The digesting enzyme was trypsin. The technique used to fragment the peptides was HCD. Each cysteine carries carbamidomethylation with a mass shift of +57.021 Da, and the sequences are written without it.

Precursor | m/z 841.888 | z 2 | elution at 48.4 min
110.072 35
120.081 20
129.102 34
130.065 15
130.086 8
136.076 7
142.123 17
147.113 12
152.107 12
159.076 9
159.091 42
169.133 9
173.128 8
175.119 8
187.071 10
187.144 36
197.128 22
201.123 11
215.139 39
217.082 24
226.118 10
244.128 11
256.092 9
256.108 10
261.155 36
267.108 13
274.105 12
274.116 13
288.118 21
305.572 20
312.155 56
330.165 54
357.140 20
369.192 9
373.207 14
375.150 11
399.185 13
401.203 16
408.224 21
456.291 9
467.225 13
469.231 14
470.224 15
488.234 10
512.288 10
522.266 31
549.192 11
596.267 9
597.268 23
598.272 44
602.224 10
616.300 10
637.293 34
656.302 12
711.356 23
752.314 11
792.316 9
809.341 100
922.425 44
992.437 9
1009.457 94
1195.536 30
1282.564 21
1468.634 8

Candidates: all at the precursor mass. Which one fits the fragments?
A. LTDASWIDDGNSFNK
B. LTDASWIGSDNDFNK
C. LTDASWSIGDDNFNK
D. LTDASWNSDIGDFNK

Option C: LTDASWSIGDDNFNK. The b and y ion matches total 12 for A, 14 for B, 17 for C and 12 for D.

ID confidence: 0.99
Peak assignments:
120.081: Imm-F
129.102: y1-H2O
130.086: y1-NH3
147.113: y1
159.076: int AS
159.091: Imm-W
173.128: int SI-CO
187.071: int DA
187.144: a2
197.128: b2-H2O
201.123: int SI
215.139: b2
217.082: int TD
244.128: y2-NH3
256.092: int DAS-H2O
256.108: int SW-H2O
261.155: y2
274.105: int DAS
274.116: int SW
288.118: int TDA
312.155: b3-H2O
330.165: b3
373.207: a4
375.150: int TDAS
401.203: b4
408.224: y3
470.224: b5-H2O
488.234: b5
522.266: y4
598.272: y10^2+
637.293: y5
656.302: b6-H2O
752.314: y6
792.316: y7-NH3
809.341: y7
922.425: y8
992.437: y9-NH3
1009.457: y9
1195.536: y10
1282.564: y11
1468.634: y13